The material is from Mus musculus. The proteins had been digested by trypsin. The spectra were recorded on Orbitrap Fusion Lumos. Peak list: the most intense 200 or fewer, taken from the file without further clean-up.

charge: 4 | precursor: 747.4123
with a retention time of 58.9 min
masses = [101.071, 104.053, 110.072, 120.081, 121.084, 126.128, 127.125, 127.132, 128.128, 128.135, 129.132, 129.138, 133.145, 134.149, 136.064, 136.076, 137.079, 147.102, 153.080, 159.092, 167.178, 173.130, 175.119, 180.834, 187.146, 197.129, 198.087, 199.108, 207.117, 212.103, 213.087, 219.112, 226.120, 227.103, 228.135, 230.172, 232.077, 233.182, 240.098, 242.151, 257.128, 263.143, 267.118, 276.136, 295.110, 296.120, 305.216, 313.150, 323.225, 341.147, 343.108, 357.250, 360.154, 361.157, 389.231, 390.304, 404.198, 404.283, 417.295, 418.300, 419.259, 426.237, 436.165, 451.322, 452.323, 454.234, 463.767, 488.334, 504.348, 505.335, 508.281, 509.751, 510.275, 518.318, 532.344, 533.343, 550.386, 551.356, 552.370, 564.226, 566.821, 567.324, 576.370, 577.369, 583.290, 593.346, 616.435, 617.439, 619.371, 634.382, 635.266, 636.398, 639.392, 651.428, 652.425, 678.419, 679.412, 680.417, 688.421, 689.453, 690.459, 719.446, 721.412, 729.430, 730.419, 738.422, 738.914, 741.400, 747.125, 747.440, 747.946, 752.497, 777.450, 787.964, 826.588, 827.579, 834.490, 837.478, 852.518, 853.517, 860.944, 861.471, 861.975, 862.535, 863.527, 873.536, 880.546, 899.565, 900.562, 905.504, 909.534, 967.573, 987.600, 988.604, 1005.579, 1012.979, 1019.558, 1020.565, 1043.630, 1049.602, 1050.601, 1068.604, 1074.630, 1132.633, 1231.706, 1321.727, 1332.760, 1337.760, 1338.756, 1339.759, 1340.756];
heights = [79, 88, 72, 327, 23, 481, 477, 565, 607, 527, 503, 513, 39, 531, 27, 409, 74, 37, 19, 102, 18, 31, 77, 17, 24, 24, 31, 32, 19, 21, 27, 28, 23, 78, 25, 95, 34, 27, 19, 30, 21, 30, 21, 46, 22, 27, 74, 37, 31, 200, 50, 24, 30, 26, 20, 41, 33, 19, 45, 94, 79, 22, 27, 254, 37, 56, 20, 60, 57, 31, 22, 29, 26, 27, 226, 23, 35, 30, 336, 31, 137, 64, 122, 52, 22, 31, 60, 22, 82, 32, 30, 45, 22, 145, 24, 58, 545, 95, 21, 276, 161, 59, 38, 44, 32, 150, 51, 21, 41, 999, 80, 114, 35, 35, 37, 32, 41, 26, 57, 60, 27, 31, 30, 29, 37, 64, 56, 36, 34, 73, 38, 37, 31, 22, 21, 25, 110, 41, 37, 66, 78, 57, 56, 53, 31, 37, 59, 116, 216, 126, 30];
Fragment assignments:
y1	451.322
y2	552.370
y5	880.546
b1	419.259
b2	532.344
b3	679.412
b5	905.504
b6	1019.558
b7	1132.633
b8	1231.706
y5-H2O	862.535
y5-NH3	863.527
a2	504.348
internal PEN	341.147
internal C(cam)FQ	436.165
internal PENL	454.234
internal C(cam)FQQ	564.226
imm Q	101.071
imm F	120.081
tag ion	305.216
reporter ion	126.128
reporter ion	127.125
reporter ion	127.132
reporter ion	128.128
reporter ion	128.135
reporter ion	129.132
reporter ion	129.138
reporter ion	133.145
reporter ion	134.149
imm F isotope	121.084
y1 isotope	452.323
b2 isotope	533.343
b3 isotope	680.417
b6 isotope	1020.565
Top hit: (tmtpro)-NLFPENLVQAC(cam)FQQIQTVTK(tmtpro)
Match confidence: 90%
Formula: C122[13C]14H218N30[15N]4O38S | Cleavages seen: 10 of 19 | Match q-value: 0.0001 | From protein: Excitatory amino acid transporter 2 (Slc1a2, P43006) | Protein positions: 174-193 | Organism: Mus musculus | Order not shown by the fragments: P4-E5, Q9-I15, Q16-V18